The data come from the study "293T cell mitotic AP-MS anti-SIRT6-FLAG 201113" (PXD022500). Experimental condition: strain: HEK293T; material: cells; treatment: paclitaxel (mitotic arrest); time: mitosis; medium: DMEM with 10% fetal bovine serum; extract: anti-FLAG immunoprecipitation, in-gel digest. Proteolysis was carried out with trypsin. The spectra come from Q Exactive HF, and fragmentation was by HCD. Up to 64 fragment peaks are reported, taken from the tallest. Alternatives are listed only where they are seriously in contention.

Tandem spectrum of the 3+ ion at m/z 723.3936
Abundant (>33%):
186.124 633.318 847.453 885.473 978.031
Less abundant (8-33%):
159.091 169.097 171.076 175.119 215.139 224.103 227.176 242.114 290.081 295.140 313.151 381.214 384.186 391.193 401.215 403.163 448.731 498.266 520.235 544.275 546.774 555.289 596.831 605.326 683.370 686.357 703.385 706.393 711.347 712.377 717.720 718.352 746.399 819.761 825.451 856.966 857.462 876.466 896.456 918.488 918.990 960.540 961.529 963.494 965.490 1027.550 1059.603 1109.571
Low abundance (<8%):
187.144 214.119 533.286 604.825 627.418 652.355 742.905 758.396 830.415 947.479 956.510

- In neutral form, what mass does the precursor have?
  2167.159 Da. Working: subtract the proton mass 1.00728 from the m/z, then multiply by 3.

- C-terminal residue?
  It is arginine (R).

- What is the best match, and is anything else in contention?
  1. NVK(cam)GPVREGDVLTLLESER [85%]

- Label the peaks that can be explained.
  - 885.473: y16^2
- 978.031: y17^2
- 186.124: a2
- 847.453: y7
- 633.318: y5
- 555.289: b10^2
- 857.462: y15^2+i
- 746.399: y6
- 520.235: y4
- 856.966: y15^2
- 175.119: y1
- 960.540: y8
- 1059.603: y9
- 391.193: y3
- 1109.571: b10
- 546.774: b10-NH3^2
- 703.385: b13-NH3^2
- 717.720: precursor-NH3^3
- 215.139: internal-LT
- 876.466: y16-H2O^2
- 227.176: internal-LL
- 214.119: b2
- 187.144: internal-LT-CO
- 652.355: b12-H2O^2
- 604.825: b11^2
- 830.415: y7-NH3

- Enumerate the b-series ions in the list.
  b2, b10 and b11.